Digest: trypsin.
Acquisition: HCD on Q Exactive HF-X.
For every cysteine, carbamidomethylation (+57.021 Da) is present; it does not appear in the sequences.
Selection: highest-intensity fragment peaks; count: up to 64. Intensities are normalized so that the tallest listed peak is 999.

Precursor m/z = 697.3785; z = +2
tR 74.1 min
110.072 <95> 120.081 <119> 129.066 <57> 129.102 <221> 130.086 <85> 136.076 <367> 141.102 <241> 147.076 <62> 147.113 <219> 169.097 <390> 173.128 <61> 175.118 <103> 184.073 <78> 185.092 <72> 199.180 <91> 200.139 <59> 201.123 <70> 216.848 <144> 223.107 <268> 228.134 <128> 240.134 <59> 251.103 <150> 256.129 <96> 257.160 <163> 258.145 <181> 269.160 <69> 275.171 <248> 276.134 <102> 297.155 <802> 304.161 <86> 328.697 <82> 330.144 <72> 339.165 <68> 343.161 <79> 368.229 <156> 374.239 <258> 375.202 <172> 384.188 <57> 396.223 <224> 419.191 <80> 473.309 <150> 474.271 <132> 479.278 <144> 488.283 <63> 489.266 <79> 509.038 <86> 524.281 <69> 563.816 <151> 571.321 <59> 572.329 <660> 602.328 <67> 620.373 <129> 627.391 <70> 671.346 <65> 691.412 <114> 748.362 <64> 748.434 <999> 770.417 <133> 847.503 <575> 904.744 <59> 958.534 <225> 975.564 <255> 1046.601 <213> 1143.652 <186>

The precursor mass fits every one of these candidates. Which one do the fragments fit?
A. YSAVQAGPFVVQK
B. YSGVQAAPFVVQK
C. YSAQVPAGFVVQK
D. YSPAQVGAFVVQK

The answer is YSPAQVGAFVVQK, option D.

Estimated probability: 0.99
Annotation: 120.081 = imm(F), 129.066 = int GA, 129.102 = y(1)-H2O, 130.086 = y(1)-NH3, 136.076 = imm(Y), 141.102 = int PA-CO, 147.113 = y(1), 169.097 = int PA, 185.092 = int SP, 200.139 = int QV-CO, 223.107 = a(2), 228.134 = int QV, 251.103 = b(2), 256.129 = int SPA, 257.160 = y(2)-H2O, 258.145 = y(2)-NH3, 275.171 = y(2), 276.134 = int GAF, 297.155 = int PAQ, 330.144 = b(3)-H2O, 374.239 = y(3), 375.202 = int VGAF, 384.188 = int SPAQ, 396.223 = int PAQV, 419.191 = b(4), 473.309 = y(4), 474.271 = int FVVQ, 488.283 = y(9)²⁺, 524.281 = int PAQVGA, 563.816 = y(11)-NH3²⁺, 572.329 = y(11)²⁺, 620.373 = y(5), 691.412 = y(6), 748.434 = y(7), 847.503 = y(8), 958.534 = y(9)-NH3, 975.564 = y(9), 1046.601 = y(10), 1143.652 = y(11)